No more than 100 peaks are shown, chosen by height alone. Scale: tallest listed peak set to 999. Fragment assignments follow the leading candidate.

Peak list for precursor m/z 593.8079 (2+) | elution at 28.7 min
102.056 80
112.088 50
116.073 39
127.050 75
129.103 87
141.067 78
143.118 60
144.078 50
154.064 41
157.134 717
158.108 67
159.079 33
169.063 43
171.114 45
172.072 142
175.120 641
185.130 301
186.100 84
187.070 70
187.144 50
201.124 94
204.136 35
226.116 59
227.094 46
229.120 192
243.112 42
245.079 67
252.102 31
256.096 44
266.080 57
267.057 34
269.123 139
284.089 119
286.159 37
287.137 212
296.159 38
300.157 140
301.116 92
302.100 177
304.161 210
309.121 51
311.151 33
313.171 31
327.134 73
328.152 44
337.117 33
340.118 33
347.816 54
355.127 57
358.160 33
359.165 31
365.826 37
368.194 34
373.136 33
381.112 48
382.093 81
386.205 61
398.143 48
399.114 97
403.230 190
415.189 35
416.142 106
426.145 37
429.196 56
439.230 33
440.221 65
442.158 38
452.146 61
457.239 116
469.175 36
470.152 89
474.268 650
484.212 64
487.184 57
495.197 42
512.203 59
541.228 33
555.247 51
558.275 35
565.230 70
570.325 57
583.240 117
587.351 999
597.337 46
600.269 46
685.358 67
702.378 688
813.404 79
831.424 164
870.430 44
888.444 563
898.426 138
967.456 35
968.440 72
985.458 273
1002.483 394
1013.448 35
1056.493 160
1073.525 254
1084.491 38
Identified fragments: 175.120: y1 +R, 304.161: y2 +E, 403.230: y3 +V, 474.268: y4 +A, 587.351: y5 +I, 702.378: y6 +D, 831.424: y7 +E, 888.444: y8 +G, 1002.483: y9 +N, 1073.525: y10 +A, 185.130: b2 +LA, 600.269: b6, 287.137: y2-NH3, 386.205: y3-NH3, 457.239: y4-NH3, 570.325: y5-NH3, 685.358: y6-NH3, 813.404: y7-H2O, 870.430: y8-H2O, 985.458: y9-NH3, 1056.493: y10-NH3, 583.240: b6-NH3, 157.134: a2, 143.118: internal-AV-CO, 144.078: internal-NG-CO, 169.063: internal-GE-H2O, 171.114: internal-AV, 172.072: internal-NG, 187.070: internal-GE, 201.124: internal-DI-CO, 229.120: internal-DI, 245.079: internal-ED, 284.089: internal-GED-H2O, 300.157: internal-DIA, 301.116: internal-NGE, 302.100: internal-GED, 358.160: internal-EDI, 416.142: internal-NGED, 429.196: internal-EDIA, 102.056: imm(E), 112.088: imm(R-NH3)
Top candidate: LANGEDIAVER
Est. probability: 99%
Formula: C49H83N15O19 | Theoretical neutral mass: 1185.5990 Da | Precursor mass error: +1.9 ppm | Matched intensity: 74% | Cleavages seen: 10 of 10 | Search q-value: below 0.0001 | Protein's organism: Corynebacterium glutamicum | Order not fixed by the main ion series: none

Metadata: The sample originates from Corynebacterium glutamicum ATCC 13032. Sample details: strain: ATCC 13032; genotype: wild type; material: cells; medium: glucose minimal medium; time: late exponential phase; treatment: regular iron; dose: 36 µM iron. Proteolytic enzyme: trypsin. Mass spectrometer: TripleTOF 6600.